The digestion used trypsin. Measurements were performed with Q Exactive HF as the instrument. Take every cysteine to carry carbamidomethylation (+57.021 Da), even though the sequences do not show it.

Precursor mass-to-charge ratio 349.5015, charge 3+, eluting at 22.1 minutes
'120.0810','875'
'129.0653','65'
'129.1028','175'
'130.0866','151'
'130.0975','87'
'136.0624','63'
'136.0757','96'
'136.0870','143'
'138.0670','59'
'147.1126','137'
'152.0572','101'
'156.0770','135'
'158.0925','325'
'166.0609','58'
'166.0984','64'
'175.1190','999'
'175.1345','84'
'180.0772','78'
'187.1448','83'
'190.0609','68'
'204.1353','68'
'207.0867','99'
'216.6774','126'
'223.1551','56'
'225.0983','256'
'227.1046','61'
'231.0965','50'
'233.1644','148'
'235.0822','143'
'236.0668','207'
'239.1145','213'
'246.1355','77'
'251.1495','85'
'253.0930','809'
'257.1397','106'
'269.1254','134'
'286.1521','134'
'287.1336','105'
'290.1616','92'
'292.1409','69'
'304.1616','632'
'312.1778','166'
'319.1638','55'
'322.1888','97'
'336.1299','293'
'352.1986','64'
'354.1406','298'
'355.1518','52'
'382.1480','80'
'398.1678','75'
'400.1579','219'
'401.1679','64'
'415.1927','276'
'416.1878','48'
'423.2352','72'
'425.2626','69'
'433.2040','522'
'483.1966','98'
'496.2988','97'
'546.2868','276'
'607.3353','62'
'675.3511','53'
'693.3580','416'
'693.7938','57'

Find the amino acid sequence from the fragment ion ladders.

A neutral mass of 1045.483 Da follows from the precursor at m/z 349.5015 with charge 3+.

y-ion ladder, read starting at the C-terminus, from H2O plus a proton (19.018):
y1 175.1190: +156.1012 = R
y2 304.1616: +129.0426 = E
y3 433.2040: +129.0424 = E
y4 546.2868: +113.0828 = L/I
y5 693.3580: +147.0712 = F
Last y ion to whole peptide (MH+): 353.13 = a gap (residues unknown)

Partial sequence: [353.13]FLEER. L is written for L/I.

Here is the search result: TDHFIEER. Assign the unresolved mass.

- TDH: calculated 353.134, observed 353.13
Its calculated mass is 1045.483 Da, and the precursor gives 1045.483.

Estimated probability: 0.99
Fragment ions:
m/z 175.1190: y(1) +R
m/z 304.1616: y(2) +E
m/z 433.2040: y(3) +E
m/z 546.2868: y(4) +I
m/z 693.3580: y(5) +F
m/z 354.1406: b(3) +TDH
m/z 158.0925: y(1)-NH3
m/z 286.1521: y(2)-H2O
m/z 287.1336: y(2)-NH3
m/z 415.1927: y(3)-H2O
m/z 675.3511: y(5)-H2O
m/z 336.1299: b(3)-H2O
m/z 483.1966: b(4)-H2O
m/z 225.0983: DH-CO internal
m/z 253.0930: DH internal
m/z 120.0810: imm F
Likely also present: HTLAQALHR (3+, m/z 349.53): b(2) 239.1145, y(2) 312.1778, b(3) 352.1986, b(4) 423.2352, y(3) 425.2626, y(4) 496.2988